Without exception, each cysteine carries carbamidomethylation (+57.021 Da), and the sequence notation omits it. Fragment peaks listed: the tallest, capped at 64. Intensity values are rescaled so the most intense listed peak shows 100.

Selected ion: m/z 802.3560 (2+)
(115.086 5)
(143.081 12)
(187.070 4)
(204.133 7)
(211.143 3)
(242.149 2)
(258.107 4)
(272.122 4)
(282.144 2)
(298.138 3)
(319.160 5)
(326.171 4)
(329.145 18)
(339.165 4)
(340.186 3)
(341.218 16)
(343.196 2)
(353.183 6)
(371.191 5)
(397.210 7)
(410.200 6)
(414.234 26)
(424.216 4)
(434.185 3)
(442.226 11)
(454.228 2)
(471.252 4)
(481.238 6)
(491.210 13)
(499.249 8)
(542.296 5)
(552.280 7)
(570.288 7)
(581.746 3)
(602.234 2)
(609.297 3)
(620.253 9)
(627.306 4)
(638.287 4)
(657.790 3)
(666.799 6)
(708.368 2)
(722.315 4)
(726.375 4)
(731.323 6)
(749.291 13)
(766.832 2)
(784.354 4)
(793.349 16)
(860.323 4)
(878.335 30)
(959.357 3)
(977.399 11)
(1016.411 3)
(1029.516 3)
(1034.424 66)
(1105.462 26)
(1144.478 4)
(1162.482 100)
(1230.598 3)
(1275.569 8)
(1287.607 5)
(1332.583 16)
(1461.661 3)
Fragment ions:
115.086 a2
143.081 b2
187.070 int EG
204.133 y2
242.149 int LGA
258.107 int AEG
272.122 b3
319.160 y3
329.145 b4
371.191 int AEGL
414.234 a5
424.216 b5-18
434.185 y4
442.226 b5
471.252 a6
481.238 b6-18
491.210 y5
499.249 b6
542.296 a7
552.280 b7-18
570.288 b7
581.746 y12^2
602.234 y6-18
609.297 b8-18
620.253 y6
627.306 b8
638.287 y13^2
657.790 y14-18^2
666.799 y14^2
708.368 b9-18
722.315 y15-18^2
726.375 b9
731.323 y15^2
749.291 y7
766.832 y16^2
793.349 parent-18^2
860.323 y8-18
878.335 y8
977.399 y9
1016.411 y10-18
1034.424 y10
1105.462 y11
1144.478 y12-18
1162.482 y12
1275.569 y13
1332.583 y14
Top candidate: AAEGLGAGVEEEGDDGK, probability 99%
Modified residues: none | Calculated mass: 1602.7009 Da | Bonds covered: 15 of 16 | Order not shown by the fragments: G16-K17
Apparently also in the isolation window: DSLGGGSADSNLSTPPK (2+, m/z 801.88): y3 341.218, y10 1029.516, y13 1230.598, y14 1287.607

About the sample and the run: Experimental condition: run type: standard. Fragmentation | HCD. The peptides are synthetic standards.